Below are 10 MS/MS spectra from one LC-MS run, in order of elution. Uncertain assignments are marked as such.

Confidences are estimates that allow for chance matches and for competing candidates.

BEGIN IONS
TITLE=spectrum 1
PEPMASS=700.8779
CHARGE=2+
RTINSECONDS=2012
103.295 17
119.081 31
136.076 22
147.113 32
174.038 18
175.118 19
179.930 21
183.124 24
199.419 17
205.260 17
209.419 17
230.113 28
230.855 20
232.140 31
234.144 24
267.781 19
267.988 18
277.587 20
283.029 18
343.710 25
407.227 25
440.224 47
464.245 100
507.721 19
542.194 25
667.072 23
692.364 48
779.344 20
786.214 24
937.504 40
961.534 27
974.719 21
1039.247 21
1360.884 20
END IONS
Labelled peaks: 175.12 (y(1)), 464.25 (y(4)), 692.36 (y(6)), 961.53 (y(9)), 440.22 (b(4)), 937.50 (b(9))
Best candidate: RAPDAVVIDSTTR - 0.90

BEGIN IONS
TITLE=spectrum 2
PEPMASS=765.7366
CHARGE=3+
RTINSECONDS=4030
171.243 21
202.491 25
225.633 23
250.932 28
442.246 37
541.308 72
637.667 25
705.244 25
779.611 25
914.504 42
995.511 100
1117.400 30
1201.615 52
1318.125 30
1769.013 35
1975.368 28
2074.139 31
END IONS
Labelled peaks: 541.31 (y(5)), 995.51 (y(9)), 914.50 (b(8)), 1201.62 (b(11))
Best candidate: RVQNTTLTETGVPLEDPATPR - 0.60; else other - 0.40

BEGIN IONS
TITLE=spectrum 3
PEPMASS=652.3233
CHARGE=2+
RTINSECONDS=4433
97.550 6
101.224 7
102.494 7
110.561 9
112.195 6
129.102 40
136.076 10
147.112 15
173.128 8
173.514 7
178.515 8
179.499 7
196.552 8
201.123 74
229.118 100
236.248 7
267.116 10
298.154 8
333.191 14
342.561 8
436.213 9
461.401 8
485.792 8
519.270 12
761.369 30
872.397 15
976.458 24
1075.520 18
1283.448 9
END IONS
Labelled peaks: 147.11 (y(1)), 333.19 (y(2)), 519.27 (y(3)), 761.37 (y(6)), 976.46 (y(8)), 1075.52 (y(9)), 229.12 (b(2)), 129.10 (y(1)-18), 872.40 (y(7)-17), 201.12 (a(2))
Best candidate: VEVSQGGQWWK - 0.99

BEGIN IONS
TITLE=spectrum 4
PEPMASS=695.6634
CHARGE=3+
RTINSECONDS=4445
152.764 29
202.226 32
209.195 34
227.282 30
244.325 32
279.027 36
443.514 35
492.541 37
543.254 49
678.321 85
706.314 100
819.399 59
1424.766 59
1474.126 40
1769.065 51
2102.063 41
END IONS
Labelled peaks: 543.25 (b(5)), 706.31 (b(6)), 819.40 (b(7)), 678.32 (a(6))
Best candidate: DRAEAYIQEEQYEEAIK - 0.60; else other - 0.40

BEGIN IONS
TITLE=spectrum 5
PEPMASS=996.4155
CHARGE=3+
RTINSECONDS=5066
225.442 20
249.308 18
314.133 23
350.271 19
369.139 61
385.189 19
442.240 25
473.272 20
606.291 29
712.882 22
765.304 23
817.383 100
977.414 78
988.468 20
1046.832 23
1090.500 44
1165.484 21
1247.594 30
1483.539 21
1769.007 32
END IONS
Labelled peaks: 606.29 (y(5)), 817.38 (y(7)), 977.41 (y(8)), 1090.50 (y(9)), 369.14 (b(3)), 314.13 (int. PES)
Best candidate: [Gln->pyro-Glu]-QEQPESGGC[Carbamidomethyl]THASEEMGVLC[Carbamidomethyl]PNGC[Carbamidomethyl]ELK - 0.60; else other - 0.40

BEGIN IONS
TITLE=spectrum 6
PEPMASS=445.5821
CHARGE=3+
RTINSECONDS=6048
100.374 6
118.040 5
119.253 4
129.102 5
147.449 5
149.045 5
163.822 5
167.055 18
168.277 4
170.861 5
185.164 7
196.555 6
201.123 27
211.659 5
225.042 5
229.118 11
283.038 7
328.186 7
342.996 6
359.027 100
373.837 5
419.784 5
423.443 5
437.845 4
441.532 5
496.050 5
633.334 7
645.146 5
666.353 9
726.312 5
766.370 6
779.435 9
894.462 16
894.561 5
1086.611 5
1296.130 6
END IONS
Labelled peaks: 666.35 (y(5)), 779.44 (y(6)), 894.46 (y(7)), 328.19 (b(3)), 129.10 (y(1)-18), 185.16 (a(2))
Best candidate: VLDLDLFRTDK - 0.90

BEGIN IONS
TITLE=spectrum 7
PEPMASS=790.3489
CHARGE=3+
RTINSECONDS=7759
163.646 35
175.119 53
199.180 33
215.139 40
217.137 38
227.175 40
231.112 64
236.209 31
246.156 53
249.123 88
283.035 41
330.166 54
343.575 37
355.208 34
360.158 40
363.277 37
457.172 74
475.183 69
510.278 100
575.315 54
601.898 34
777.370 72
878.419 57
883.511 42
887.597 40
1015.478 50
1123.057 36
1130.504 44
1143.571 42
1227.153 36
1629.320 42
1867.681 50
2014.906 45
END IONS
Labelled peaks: 175.12 (y(1)), 246.16 (y(2)), 575.32 (y(5)), 777.37 (y(7)), 878.42 (y(8)), 1015.48 (y(9)), 1130.50 (y(10)), 360.16 (b(3)-18), 475.18 (b(4)-18), 249.12 (a(2)), 330.17 (int. TDL)
Best candidate: EFTDLMIEMEDHTSDLSEAR - 0.90

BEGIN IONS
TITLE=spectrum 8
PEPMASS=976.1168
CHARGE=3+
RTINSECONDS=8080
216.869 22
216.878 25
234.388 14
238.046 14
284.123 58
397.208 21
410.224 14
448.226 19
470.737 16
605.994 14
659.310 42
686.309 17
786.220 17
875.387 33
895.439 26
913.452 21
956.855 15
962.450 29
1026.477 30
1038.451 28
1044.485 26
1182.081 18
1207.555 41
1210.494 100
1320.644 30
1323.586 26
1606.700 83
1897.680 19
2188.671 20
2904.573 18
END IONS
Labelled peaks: 659.31 (y(5)), 875.39 (y(7)), 1038.45 (y(8)), 1210.49 (y(10)), 1323.59 (y(11)), 1606.70 (y(14)), 913.45 (b(9)), 1044.49 (b(10)), 1207.56 (b(11)), 1320.64 (b(12)), 1026.48 (b(19)(2+)), 895.44 (b(9)-18), 448.23 (b(9)-18(2+)), 284.12 (int. PAD), 397.21 (int. LPAD)
Best candidate: AFVHQSAATMYLPADIGDYTDFYSSR - 0.90

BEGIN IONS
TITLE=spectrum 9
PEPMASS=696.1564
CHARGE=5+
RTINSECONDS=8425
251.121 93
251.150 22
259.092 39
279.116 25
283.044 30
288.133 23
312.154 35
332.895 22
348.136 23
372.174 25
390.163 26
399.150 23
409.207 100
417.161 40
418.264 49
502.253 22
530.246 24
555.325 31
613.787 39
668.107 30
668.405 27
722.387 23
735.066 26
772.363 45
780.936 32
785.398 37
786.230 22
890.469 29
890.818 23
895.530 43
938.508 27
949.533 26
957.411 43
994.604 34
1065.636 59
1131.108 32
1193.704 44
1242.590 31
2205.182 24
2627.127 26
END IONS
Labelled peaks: 418.26 (y(4)), 555.33 (y(5)), 668.41 (y(6)), 895.53 (y(8)), 994.60 (y(9)), 1065.64 (y(10)), 1193.70 (y(11)), 949.53 (y(17)(2+)), 1131.11 (y(20)(2+)), 890.47 (y(24)(3+)), 279.12 (b(2)), 348.14 (b(3)-18), 251.12 (a(2)), 312.15 (int. PVD), 372.17 (int. EEL), 409.21 (int. PPVD), 417.16 (int. SAEE)
Best candidate: MFSAEELPPVDPEHPIDEIHQAVLNLHSIAK - 0.90

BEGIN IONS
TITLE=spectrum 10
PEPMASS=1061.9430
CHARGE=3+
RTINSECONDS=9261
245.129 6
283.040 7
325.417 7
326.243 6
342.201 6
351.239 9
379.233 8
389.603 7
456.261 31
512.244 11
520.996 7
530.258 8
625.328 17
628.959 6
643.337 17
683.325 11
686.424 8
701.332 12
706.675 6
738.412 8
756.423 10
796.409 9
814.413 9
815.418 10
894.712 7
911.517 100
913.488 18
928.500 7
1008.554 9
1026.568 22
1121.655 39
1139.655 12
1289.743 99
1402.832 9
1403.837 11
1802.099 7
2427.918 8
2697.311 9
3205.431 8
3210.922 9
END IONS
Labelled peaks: 911.52 (y(8)), 456.26 (y(8)(2+)), 1121.66 (y(10)), 1289.74 (y(12)), 1402.83 (y(13)), 701.33 (b(6)), 814.41 (b(7)), 1026.57 (b(9)), 1139.66 (b(10)), 683.33 (b(6)-18), 796.41 (b(7)-18), 1008.55 (b(9)-18), 326.24 (int. LLV), 342.20 (int. DLL), 379.23 (int. LPAP), 1403.84 (y(13)+i)
Best candidate: LTEEDLLLVLISGGGSALLPAPIPPISLQEK - 0.90

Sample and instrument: The biological material was derived from Sparus aurata. Liver proteins extracted in urea/thiourea/CHAPS, cleaned up, SP3 digestion with Trypsin/LysC; 500 ng peptides on nanoLC (50 cm C18 EASY-Spray) coupled to Q Exactive, positive-mode DDA top-10 HCD, label-free. The sample: material: liver; trial: net handling; time: 45 days. Peptides were generated by digestion with trypsin. For these measurements the instrument was Q Exactive.